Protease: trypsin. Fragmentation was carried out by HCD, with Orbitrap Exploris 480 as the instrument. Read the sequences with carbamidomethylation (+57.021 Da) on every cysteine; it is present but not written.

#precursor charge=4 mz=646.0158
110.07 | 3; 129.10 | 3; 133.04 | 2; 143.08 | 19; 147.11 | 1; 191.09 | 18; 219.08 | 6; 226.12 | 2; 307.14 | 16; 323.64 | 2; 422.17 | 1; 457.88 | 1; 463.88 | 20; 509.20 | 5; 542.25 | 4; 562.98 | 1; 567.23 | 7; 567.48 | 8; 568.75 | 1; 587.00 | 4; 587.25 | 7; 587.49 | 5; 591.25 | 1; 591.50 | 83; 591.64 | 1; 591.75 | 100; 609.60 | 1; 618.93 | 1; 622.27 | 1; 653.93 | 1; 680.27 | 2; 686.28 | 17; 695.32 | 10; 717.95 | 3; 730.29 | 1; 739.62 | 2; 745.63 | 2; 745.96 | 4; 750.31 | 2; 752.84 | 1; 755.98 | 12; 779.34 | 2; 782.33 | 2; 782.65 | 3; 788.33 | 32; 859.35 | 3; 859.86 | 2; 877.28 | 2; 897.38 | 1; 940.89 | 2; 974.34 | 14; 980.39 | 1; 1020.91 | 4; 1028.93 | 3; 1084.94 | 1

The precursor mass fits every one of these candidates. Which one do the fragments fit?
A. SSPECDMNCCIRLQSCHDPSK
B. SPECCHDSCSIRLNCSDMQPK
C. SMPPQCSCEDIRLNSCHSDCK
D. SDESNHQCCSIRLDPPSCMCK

Answer: C
Count of matched b and y ions: 1 for A, 1 for B, 15 for C and 2 for D.

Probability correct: 99%
Identified fragments: 591.75 [y19++++ 13C] | 591.50 [y19++++] | 788.33 [y19+++] | 463.88 [y11+++] | 191.09 [a2+] | 307.14 [y2+] | 755.98 [y18+++] | 695.32 [y11++] | 567.48 [y18++++ 13C] | 567.23 [y18++++] | 219.08 [b2+] | 509.20 [y4+] | 1020.91 [y16++] | 110.07 [Imm-H] | 129.10 [y1-H2O+] | 133.04 [Imm-C(cam)] | 323.64 [y5++] | 940.89 [y15++] | 752.84 [y12++] | 147.11 [y1+] | 1084.94 [y17++] | 897.38 [y14++] | 422.17 [y3+]